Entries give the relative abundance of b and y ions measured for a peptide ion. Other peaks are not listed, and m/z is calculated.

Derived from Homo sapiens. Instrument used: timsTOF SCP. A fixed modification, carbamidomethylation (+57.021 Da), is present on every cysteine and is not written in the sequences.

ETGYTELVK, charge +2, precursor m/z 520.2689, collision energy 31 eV
x 809.44; relInt 100; id y_7
x 589.36; relInt 92; id y_5
x 359.27; relInt 68; id y_3
x 488.31; relInt 63; id y_4
x 246.18; relInt 55; id y_2
x 552.23; relInt 55; id b_5
x 288.12; relInt 52; id b_3
x 451.18; relInt 51; id b_4
x 231.10; relInt 45; id b_2
x 752.42; relInt 45; id y_6
x 910.49; relInt 13; id y_8

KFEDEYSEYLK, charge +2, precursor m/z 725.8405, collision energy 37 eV
x 649.28; relInt 100; id b_5
x 276.17; relInt 94; id b_2
x 931.44; relInt 94; id y_7
x 260.20; relInt 85; id y_2
x 812.35; relInt 80; id b_6
x 423.26; relInt 79; id y_3
x 802.40; relInt 62; id y_6
x 552.30; relInt 57; id y_4
x 899.38; relInt 57; id b_7
x 639.33; relInt 53; id y_5
x 1046.47; relInt 47; id y_8
x 1028.42; relInt 42; id b_8
x 1191.48; relInt 42; id b_9
x 1175.51; relInt 37; id y_9
x 405.21; relInt 30; id b_3
x 520.24; relInt 30; id b_4
x 1322.58; relInt 18; id y_10

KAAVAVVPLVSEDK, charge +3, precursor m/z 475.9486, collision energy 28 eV
x 370.24; relInt 100; id b_4
x 577.28; relInt 89; id y_5
x 639.42; relInt 89; id b_7
x 478.21; relInt 88; id y_4
x 787.42; relInt 78; id y_7
x 690.37; relInt 67; id y_6
x 886.49; relInt 63; id y_8

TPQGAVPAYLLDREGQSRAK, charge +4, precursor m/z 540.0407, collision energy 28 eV
x 636.85; relInt 100; id y_11²⁺
x 580.31; relInt 78; id y_10²⁺
x 554.29; relInt 45; id b_6
x 718.39; relInt 41; id y_12²⁺
x 384.19; relInt 36; id b_4
x 722.38; relInt 35; id b_8
x 523.77; relInt 31; id y_9²⁺
x 885.45; relInt 30; id b_9
x 466.26; relInt 26; id y_8²⁺
x 756.40; relInt 26; id b_14²⁺
x 753.90; relInt 26; id y_13²⁺
x 775.41; relInt 23; id y_7
x 802.43; relInt 22; id y_14²⁺
x 327.17; relInt 22; id b_3
x 461.28; relInt 19; id y_4
x 646.36; relInt 14; id y_6
x 455.22; relInt 2; id b_5
x 998.53; relInt 2; id b_10

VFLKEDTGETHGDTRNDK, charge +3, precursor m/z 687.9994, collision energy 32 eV
x 403.19; relInt 100; id y_7²⁺
x 522.25; relInt 86; id y_9²⁺
x 715.33; relInt 75; id b_13²⁺
x 360.23; relInt 65; id b_3
x 633.33; relInt 64; id y_5
x 665.80; relInt 64; id y_12²⁺
x 615.28; relInt 60; id y_11²⁺
x 723.32; relInt 56; id y_13²⁺
x 851.89; relInt 42; id y_15²⁺
x 1019.50; relInt 38; id b_9
x 247.14; relInt 30; id b_2
x 787.84; relInt 29; id y_14²⁺
x 942.44; relInt 29; id y_8
x 1043.49; relInt 29; id y_9
x 805.38; relInt 14; id y_7

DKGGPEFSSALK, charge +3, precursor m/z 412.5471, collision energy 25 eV
x 505.30; relInt 100; id y_5
x 584.27; relInt 74; id b_6
x 418.27; relInt 74; id y_4
x 260.20; relInt 73; id y_2
x 652.37; relInt 73; id y_6
x 358.17; relInt 61; id b_4
x 781.41; relInt 53; id y_7
x 455.22; relInt 51; id b_5
x 331.23; relInt 50; id y_3
x 731.34; relInt 34; id b_7

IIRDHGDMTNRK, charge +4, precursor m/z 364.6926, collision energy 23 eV
x 404.21; relInt 100; id b_7²⁺
x 537.24; relInt 80; id y_9²⁺
x 417.26; relInt 74; id y_3
x 518.30; relInt 74; id y_4
x 303.21; relInt 68; id y_2
x 764.37; relInt 68; id y_6
x 649.35; relInt 65; id y_5
x 821.39; relInt 61; id y_7
x 498.30; relInt 36; id b_4

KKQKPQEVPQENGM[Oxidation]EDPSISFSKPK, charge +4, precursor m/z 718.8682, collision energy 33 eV
x 719.85; relInt 100; id y_13²⁺
x 495.78; relInt 60; id y_9²⁺
x 596.35; relInt 60; id b_10²⁺
x 459.29; relInt 53; id y_4
x 532.32; relInt 45; id b_9²⁺
x 953.95; relInt 43; id y_17²⁺
x 483.79; relInt 41; id b_8²⁺
x 841.39; relInt 40; id y_15²⁺
x 693.39; relInt 39; id y_6
x 941.95; relInt 36; id b_16²⁺
x 553.30; relInt 34; id y_10²⁺
x 990.56; relInt 25; id y_9
x 893.51; relInt 21; id y_8
x 1105.59; relInt 4; id y_10

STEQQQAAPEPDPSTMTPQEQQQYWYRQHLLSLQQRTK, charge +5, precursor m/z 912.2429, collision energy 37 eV
x 844.38; relInt 100; id b_8
x 430.75; relInt 64; id y_7²⁺
x 773.34; relInt 56; id b_7
x 446.19; relInt 47; id b_4
x 702.31; relInt 41; id b_6
x 941.43; relInt 40; id b_9
x 387.24; relInt 39; id y_6²⁺
x 574.25; relInt 36; id b_5
x 318.13; relInt 34; id b_3
x 860.49; relInt 25; id y_7
x 1070.47; relInt 25; id b_10
x 404.26; relInt 21; id y_3